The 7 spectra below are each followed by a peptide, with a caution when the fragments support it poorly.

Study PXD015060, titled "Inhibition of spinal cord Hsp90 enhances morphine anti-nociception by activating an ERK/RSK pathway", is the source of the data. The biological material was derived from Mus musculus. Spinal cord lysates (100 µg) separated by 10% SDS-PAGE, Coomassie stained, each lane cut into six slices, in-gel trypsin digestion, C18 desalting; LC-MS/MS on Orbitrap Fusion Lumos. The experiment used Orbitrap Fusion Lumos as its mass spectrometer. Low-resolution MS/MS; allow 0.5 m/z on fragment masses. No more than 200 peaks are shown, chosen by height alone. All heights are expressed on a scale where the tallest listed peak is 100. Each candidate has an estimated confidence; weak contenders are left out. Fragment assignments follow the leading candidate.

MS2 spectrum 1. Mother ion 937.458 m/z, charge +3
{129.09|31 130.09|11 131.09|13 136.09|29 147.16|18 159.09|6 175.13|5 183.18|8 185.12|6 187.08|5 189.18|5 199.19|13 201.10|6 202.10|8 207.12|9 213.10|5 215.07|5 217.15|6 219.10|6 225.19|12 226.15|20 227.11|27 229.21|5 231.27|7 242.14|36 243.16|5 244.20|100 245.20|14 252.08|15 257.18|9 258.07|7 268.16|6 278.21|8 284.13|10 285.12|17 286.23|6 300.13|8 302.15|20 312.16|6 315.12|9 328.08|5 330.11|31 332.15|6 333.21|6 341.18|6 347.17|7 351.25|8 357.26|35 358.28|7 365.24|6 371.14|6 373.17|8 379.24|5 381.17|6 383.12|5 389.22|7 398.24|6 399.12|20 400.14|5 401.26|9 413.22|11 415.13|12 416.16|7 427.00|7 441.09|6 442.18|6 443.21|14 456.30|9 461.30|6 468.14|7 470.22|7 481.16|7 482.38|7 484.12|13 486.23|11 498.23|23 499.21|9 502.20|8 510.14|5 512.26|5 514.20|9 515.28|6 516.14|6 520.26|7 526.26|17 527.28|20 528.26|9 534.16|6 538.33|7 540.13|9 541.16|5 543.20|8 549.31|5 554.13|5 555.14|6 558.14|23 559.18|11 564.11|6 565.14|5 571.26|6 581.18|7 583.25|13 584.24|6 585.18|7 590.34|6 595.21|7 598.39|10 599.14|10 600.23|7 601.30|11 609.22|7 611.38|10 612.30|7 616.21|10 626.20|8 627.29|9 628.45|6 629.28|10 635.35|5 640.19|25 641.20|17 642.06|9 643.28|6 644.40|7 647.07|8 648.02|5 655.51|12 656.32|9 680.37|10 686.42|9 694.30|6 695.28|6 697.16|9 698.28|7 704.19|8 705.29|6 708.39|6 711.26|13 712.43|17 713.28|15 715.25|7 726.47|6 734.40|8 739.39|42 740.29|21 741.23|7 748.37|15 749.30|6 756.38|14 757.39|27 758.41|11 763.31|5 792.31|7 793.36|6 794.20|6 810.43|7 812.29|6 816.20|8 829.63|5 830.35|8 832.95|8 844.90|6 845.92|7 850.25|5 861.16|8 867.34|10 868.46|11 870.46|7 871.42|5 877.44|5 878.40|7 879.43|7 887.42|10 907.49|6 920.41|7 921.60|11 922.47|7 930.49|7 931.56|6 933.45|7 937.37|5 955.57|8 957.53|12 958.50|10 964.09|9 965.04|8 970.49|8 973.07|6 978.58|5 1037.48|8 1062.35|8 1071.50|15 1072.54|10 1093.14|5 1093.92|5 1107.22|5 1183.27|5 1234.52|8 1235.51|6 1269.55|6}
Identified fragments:
147.16 → y1
244.20 → y2
357.26 → y3
456.30 → y4
527.28 → y5
757.39 → y7
870.46 → y8
1037.48 → y9
242.14 → b2
389.22 → b3
526.26 → b4
868.46 → b7
830.35 → b14++
887.42 → b15++
129.09 → y1-H2O
226.15 → y2-H2O
227.11 → y2-NH3
739.39 → y7-H2O
978.58 → b17-H3PO4++
498.23 → a4
136.09 → imm Y
358.28 → y3 iso1
528.26 → y5 iso1
758.41 → y7 iso1
Top candidate: IQFHN(deam)VKPECLDAYNS(ph)LTEAVLPK
Match probability: 0.45
Not ruled out: IQFHNVKPECLDAYNS(ph)LTEAVLPK via the M+1 peak (confidence 0.25); IQFHNVKPECLDAYN(deam)S(ph)LTEAVLPK (confidence 0.10); IQFHNVKPECLDAY(ph)NSLTEAVLPK via the M+1 peak (confidence 0.05)

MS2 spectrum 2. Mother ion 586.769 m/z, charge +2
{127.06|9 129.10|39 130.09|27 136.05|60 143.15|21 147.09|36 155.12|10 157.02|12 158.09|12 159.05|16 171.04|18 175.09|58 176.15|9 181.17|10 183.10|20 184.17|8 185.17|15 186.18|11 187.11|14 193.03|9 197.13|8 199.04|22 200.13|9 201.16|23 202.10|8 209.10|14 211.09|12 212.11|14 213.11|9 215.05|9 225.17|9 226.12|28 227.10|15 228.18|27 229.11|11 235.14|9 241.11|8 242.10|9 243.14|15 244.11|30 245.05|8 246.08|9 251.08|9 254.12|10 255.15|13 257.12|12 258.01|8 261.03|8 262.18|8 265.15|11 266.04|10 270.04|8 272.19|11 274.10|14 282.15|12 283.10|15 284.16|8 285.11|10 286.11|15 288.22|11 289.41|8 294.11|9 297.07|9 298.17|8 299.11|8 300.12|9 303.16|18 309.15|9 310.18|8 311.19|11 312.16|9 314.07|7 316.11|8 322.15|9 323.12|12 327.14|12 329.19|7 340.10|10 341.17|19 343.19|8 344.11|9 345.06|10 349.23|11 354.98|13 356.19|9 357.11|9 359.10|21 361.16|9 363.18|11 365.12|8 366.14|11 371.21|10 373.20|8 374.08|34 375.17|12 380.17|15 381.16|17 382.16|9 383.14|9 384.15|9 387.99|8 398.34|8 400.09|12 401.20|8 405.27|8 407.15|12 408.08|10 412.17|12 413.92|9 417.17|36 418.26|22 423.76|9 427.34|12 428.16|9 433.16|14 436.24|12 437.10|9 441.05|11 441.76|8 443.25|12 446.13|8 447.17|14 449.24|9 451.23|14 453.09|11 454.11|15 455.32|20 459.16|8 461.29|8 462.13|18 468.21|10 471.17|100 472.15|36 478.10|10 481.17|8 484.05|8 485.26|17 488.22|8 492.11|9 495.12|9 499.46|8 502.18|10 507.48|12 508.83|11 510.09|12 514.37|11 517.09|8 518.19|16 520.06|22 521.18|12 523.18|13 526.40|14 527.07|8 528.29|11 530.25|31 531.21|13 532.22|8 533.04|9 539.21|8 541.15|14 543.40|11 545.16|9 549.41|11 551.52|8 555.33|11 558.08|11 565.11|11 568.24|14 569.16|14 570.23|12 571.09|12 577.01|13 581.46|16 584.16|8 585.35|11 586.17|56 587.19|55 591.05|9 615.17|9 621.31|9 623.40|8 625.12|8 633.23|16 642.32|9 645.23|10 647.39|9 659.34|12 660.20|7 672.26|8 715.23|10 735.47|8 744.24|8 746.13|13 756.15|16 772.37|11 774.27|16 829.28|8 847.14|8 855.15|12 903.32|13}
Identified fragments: none made
Top candidate: unassigned

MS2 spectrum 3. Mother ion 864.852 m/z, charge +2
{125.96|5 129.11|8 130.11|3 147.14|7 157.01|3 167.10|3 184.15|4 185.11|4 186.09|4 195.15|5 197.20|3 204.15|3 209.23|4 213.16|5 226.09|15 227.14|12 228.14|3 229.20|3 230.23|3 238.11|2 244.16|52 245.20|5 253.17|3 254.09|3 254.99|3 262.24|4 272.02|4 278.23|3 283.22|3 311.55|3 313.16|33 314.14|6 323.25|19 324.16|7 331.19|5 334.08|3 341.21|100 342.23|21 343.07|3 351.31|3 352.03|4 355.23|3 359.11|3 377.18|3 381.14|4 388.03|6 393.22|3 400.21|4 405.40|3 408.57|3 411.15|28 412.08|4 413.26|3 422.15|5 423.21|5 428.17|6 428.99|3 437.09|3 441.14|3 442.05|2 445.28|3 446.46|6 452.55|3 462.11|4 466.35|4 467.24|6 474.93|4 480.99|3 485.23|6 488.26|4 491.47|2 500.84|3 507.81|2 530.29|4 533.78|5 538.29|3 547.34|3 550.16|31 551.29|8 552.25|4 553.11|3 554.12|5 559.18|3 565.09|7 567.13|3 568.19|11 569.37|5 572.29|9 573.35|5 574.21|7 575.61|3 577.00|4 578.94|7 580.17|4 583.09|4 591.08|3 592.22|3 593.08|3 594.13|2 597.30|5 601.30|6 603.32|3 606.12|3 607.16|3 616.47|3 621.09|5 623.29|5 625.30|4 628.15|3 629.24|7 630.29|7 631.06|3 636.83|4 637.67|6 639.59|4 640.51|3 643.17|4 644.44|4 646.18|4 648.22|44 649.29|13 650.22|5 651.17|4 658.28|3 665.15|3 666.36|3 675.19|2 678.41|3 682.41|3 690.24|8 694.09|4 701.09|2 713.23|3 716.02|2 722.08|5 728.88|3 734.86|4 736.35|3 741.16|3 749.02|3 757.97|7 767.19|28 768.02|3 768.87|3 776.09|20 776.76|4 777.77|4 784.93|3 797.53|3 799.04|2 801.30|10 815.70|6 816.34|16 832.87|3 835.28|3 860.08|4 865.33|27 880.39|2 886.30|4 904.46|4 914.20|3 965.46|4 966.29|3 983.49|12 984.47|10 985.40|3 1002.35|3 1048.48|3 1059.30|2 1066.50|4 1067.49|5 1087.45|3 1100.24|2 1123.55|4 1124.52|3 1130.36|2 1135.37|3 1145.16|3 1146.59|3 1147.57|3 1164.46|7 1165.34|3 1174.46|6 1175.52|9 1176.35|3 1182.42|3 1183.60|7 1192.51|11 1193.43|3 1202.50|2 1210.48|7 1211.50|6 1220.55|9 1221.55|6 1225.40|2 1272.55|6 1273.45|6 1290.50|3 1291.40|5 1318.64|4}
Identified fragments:
147.14 → y1
341.21 → y3
428.17 → y4
485.23 → y5
572.29 → y6
629.24 → y7
983.49 → y11
1164.46 → y12
411.15 → b3
129.11 → y1-H2O
323.25 → y3-H2O
965.46 → y11-H2O
1066.50 → y12-H3PO4
1123.55 → y13-H3PO4
1220.55 → y14-H3PO4
226.09 → b2-H2O
313.16 → b3-H3PO4
648.22 → b6-H3PO4
816.34 → b8-H3PO4
1002.35 → b10-H3PO4
1290.50 → b14-H3PO4
244.16 → y2 or b2
412.08 → b3 iso1
649.29 → b6-H3PO4 iso1
966.29 → y11-H2O iso1
1124.52 → y13-H3PO4 iso1
1165.34 → y12 iso1
Top candidate: SRS(ph)PGT(ph)PAGEGSGSPPK
Match probability: 0.60
Not ruled out: S(ph)RSPGT(ph)PAGEGSGSPPK (confidence 0.35)
Same sequence; the site is what is uncertain.

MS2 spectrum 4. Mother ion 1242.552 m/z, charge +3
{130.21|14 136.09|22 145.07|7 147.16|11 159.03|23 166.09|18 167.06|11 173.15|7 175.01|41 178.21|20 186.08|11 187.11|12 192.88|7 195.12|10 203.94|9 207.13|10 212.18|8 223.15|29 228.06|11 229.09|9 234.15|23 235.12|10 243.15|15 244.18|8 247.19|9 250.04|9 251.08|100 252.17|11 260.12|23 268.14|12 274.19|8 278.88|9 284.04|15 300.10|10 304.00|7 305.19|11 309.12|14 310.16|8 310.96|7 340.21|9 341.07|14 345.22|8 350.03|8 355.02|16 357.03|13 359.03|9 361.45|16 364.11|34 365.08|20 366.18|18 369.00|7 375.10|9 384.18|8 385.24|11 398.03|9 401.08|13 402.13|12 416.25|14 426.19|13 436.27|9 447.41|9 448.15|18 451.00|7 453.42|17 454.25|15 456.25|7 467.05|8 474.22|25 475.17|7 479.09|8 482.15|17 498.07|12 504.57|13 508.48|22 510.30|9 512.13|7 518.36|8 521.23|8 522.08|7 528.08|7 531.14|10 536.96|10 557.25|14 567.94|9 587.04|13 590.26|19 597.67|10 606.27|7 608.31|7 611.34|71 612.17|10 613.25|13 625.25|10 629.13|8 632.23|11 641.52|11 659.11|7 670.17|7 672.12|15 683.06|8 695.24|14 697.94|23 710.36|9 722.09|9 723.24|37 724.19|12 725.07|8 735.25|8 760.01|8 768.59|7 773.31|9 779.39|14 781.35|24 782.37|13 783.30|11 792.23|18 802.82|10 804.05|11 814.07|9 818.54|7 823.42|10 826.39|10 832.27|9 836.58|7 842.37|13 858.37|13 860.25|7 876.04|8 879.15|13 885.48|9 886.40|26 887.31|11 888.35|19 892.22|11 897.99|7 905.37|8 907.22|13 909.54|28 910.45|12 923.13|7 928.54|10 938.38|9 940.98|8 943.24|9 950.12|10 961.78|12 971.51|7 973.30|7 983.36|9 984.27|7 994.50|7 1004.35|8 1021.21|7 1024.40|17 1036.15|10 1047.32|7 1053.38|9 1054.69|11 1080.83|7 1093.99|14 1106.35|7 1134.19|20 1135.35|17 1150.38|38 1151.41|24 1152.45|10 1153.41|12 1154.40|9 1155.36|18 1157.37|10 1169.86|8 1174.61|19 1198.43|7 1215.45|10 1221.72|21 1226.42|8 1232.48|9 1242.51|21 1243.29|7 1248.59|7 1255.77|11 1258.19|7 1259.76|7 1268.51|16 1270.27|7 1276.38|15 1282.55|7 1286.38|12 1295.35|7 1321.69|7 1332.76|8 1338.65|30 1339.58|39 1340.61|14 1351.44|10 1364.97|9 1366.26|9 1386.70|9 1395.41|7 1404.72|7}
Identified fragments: none made
Top candidate: no reliable match

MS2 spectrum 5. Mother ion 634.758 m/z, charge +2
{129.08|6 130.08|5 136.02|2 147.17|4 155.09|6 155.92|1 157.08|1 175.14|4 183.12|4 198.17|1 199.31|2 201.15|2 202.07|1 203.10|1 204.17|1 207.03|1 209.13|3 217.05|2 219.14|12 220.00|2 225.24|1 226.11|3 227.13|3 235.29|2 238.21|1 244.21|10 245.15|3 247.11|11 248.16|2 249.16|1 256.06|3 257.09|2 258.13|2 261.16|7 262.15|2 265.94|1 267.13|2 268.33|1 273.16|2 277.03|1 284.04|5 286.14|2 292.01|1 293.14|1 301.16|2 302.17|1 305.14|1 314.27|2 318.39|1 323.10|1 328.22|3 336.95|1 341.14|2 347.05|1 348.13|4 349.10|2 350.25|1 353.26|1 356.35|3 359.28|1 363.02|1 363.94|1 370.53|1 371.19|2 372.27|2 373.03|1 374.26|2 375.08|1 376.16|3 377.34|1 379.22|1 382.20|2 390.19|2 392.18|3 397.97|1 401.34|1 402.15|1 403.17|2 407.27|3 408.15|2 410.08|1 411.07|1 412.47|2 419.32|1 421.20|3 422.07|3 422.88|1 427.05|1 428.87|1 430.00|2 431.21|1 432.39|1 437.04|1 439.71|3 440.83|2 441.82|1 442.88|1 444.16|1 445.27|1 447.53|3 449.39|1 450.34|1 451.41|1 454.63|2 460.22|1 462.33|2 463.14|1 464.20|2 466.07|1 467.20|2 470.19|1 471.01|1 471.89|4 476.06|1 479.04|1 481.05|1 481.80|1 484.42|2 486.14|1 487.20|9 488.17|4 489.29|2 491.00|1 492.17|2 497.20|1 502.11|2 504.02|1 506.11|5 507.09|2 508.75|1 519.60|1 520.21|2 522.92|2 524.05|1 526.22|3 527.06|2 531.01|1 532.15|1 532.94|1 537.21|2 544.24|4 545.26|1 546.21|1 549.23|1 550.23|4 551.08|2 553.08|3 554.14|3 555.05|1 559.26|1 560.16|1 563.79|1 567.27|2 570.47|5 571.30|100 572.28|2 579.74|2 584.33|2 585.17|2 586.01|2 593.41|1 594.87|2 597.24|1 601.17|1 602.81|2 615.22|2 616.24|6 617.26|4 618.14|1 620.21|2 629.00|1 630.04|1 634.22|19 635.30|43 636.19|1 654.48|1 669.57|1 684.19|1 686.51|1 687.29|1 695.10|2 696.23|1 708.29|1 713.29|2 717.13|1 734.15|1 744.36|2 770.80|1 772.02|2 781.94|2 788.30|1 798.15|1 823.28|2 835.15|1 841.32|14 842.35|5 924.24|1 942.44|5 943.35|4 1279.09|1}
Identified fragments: none made
Top candidate: unknown

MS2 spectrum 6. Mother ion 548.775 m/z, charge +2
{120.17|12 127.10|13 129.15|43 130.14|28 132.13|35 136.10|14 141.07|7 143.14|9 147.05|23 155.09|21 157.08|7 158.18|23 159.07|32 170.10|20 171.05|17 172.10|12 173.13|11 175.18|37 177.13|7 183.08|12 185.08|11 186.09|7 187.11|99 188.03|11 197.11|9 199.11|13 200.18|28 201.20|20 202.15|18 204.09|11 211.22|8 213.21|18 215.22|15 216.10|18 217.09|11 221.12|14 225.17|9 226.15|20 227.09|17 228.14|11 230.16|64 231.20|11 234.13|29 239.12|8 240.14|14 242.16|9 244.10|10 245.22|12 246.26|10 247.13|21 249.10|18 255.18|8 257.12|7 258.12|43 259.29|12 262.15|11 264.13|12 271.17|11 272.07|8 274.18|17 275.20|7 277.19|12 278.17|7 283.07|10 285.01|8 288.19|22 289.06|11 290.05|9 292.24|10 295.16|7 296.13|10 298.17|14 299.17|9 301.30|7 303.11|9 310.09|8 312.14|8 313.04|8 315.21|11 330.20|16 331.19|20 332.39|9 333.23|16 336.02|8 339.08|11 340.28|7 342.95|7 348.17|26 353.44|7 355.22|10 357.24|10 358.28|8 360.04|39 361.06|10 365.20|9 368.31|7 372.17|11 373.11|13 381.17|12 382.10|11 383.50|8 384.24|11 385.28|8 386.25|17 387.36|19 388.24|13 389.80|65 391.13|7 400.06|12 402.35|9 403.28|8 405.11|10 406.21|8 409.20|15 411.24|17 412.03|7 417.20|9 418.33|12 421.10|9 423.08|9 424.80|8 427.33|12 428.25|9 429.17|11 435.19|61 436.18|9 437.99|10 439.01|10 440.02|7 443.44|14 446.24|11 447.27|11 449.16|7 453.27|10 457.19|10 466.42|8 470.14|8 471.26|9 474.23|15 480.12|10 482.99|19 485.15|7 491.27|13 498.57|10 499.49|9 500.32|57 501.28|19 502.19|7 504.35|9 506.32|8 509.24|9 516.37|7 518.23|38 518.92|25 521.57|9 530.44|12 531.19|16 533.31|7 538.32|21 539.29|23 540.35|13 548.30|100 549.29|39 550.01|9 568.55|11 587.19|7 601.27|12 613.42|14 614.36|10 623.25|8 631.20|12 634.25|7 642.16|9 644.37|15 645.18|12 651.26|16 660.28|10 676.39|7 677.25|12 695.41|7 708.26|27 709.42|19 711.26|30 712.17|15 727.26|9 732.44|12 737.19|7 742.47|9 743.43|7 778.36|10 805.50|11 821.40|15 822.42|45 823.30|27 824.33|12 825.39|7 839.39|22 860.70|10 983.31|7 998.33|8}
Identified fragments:
175.18 → y1
446.24 → y4
839.39 → y7
258.12 → b2
357.24 → b3
538.32 → b4
651.26 → b5
708.26 → b6
821.40 → b7
157.08 → y1-H2O
240.14 → b2-H2O
339.08 → b3-H2O
634.25 → b5-NH3
230.16 → a2
623.25 → a5
Top candidate: QEVT(ph)LGLTR
Match probability: 0.65

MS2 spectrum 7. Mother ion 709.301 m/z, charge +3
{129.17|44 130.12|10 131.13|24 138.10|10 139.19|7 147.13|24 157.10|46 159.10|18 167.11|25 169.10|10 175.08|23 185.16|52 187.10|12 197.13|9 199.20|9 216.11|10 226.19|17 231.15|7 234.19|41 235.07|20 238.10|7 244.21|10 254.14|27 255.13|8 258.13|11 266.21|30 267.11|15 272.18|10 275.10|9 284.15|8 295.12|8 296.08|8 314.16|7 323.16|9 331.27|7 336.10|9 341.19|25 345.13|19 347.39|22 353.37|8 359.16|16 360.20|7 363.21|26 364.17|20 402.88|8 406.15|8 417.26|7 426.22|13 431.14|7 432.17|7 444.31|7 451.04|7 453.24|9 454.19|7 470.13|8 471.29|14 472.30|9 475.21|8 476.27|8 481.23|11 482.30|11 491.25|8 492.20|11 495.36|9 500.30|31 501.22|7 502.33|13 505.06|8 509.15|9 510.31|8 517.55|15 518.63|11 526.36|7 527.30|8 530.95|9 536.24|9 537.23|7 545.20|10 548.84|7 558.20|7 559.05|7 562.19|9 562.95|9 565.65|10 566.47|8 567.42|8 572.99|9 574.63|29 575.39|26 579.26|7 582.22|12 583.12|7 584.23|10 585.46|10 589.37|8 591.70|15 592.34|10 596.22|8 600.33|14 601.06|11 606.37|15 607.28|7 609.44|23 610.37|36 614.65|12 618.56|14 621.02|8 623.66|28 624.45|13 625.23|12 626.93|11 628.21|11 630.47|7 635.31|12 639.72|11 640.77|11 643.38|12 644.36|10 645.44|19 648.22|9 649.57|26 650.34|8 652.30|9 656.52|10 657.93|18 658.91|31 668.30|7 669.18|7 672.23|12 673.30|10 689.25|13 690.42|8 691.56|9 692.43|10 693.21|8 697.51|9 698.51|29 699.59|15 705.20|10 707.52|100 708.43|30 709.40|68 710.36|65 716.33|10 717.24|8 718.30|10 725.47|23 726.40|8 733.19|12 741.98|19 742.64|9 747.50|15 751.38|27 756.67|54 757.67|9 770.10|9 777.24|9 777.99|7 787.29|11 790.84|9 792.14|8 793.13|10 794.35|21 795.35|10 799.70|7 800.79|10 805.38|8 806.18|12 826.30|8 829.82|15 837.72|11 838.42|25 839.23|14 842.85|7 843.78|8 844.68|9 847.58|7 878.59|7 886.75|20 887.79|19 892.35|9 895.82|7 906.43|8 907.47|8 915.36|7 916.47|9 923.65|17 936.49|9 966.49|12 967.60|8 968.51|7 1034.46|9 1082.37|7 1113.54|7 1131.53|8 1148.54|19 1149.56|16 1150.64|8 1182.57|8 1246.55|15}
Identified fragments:
147.13 → y1
234.19 → y2
363.21 → y3
500.30 → y4
725.47 → y6
1246.55 → y10
623.66 → y10++
159.10 → b2
129.17 → y1-H2O
794.35 → y7-H3PO4
131.13 → a2
756.67 → y12++ or y13-H3PO4++
892.35 → y7 or y15++
501.22 → y4 iso1
726.40 → y6 iso1
795.35 → y7-H3PO4 iso1
Top candidate: GTPSSSPVS(ph)PQES(ph)PKHESK
Match probability: 0.30
Not ruled out: GTPS(ph)SSPVSPQES(ph)PKHESK (confidence 0.25); GTPSSS(ph)PVSPQES(ph)PKHESK (confidence 0.20); GTPSS(ph)SPVSPQES(ph)PKHESK (confidence 0.15)
Same sequence; the site is what is uncertain.